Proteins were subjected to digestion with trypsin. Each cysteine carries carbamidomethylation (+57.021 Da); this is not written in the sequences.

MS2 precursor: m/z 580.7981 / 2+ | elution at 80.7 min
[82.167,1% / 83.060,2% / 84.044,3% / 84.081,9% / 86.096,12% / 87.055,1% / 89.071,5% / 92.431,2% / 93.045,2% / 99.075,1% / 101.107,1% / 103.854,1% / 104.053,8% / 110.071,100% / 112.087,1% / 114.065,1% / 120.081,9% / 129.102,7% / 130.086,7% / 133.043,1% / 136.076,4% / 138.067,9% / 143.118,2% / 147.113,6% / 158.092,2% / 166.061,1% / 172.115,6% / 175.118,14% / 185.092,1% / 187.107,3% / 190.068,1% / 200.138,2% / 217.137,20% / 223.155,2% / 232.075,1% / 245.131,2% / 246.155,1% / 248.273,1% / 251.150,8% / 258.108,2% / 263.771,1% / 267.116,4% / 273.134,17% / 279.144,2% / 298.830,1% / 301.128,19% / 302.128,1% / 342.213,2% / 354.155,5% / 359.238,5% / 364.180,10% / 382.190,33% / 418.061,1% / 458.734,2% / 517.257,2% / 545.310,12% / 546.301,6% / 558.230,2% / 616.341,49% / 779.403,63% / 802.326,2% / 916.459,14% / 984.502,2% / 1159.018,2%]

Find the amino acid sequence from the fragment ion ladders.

Precursor: m/z 580.7981; charge: 2+; neutral mass: 1159.582 Da.

Start at 19.018 (water plus a proton) and follow the y series from the C-terminus:
y1 175.118: +156.100 = R
y2 246.155: +71.037 = A
y3 359.238: +113.083 = L/I
y ion 545.310: +186.072 = a gap that could be W, or A + D, or E + G
y ion 616.341: +71.031 = A
y ion 779.403: +163.062 = Y
y ion 916.459: +137.056 = H
From the last y ion up to MH+: 244.13 = a gap that could be F + P, or L/I + M

b series (read from the N-terminus; start 1.007, a proton):
b2 245.131: +244.124 = a gap that could be F + P, or L/I + M
b3 382.190: +137.059 = H

That gives (244.124 Da)HYA(186.072 Da)LAR; these steps do not settle the rest. Each L may be isoleucine.

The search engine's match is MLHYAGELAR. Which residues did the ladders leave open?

ML accounts for the 244.124 gap (calc. 244.125).
GE accounts for the 186.072 gap (calc. 186.064).
The whole peptide comes to 1159.581 Da, against 1159.582 measured.

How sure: very strong, 99%
Assigned peaks: y1 175.12, y2 246.16, y3 359.24, y5 545.31, y6 616.34, y7 779.40, y8 916.46, y8 2+ 458.73, b2 245.13, b3 382.19, y1-NH3 158.09, y3-NH3 342.21, b3-H2O 364.18, a2 217.14, int. LH-CO 223.16, int. LH 251.15, int. AGE 258.11, int. HY-CO 273.13, int. HY 301.13, imm. E-H2O 84.04, imm. L/I 86.10, imm. M 104.05, imm. H 110.07, imm. R-NH3 112.09, imm. Y 136.08